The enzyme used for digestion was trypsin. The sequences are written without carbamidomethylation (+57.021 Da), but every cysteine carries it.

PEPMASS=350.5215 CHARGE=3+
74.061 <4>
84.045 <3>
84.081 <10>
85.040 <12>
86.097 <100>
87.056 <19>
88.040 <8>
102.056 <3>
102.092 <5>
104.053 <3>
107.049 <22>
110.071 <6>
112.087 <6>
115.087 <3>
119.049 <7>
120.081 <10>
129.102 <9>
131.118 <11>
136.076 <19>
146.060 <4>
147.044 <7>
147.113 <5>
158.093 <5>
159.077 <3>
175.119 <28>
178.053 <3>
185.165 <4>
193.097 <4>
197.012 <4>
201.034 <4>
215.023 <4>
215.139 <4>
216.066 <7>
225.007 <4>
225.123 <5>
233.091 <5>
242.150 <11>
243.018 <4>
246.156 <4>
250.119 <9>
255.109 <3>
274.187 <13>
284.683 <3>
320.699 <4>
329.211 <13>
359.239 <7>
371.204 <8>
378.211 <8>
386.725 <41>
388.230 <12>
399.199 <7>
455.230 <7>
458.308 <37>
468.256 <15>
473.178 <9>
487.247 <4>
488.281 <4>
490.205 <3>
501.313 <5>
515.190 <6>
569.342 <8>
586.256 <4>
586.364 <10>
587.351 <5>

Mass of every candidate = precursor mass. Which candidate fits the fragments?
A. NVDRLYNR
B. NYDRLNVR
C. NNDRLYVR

Best fit: B
The matched b and y ions number 2 for A, 7 for B and 3 for C.

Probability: 0.99
Annotated peaks: 86.10: immonium L/I | 87.06: a1 | 88.04: immonium D | 112.09: immonium R-NH3 | 136.08: immonium Y | 158.09: y1-NH3 | 175.12: y1 | 250.12: a2 | 274.19: y2 | 320.70: y5-NH3^2 | 329.21: y5^2 | 371.20: y3-NH3 | 378.21: y6-NH3^2 | 386.73: y6^2 | 388.23: y3 | 468.26: y7^2 | 501.31: y4